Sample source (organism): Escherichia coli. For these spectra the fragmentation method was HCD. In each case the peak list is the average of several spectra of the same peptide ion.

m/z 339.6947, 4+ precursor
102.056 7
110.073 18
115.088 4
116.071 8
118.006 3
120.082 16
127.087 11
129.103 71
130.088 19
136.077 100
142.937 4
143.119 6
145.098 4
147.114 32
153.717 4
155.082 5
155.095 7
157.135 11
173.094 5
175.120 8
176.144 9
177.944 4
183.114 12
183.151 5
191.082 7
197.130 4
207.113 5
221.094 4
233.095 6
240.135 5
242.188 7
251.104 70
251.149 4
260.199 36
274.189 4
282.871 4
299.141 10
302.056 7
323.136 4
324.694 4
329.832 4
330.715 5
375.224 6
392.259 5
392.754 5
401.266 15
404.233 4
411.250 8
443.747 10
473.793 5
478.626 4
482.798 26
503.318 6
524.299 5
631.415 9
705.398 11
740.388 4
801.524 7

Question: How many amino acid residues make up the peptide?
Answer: Number of residues: 11.

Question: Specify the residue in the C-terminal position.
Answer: It is lysine (K).

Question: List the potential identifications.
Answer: LDYYGLKKDLK
Estimated confidence: 99%

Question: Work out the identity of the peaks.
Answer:
147.114  y_1
260.199  y_2
375.224  y_3
503.318  y_4
631.415  y_5
801.524  y_7
401.266  y_7²⁺
482.798  y_8²⁺
129.103  y_1-H2O
130.088  y_1-NH3
242.188  y_2-H2O
392.259  y_7-H2O²⁺
392.754  y_7-NH3²⁺
473.793  y_8-H2O²⁺
136.077  Imm-Y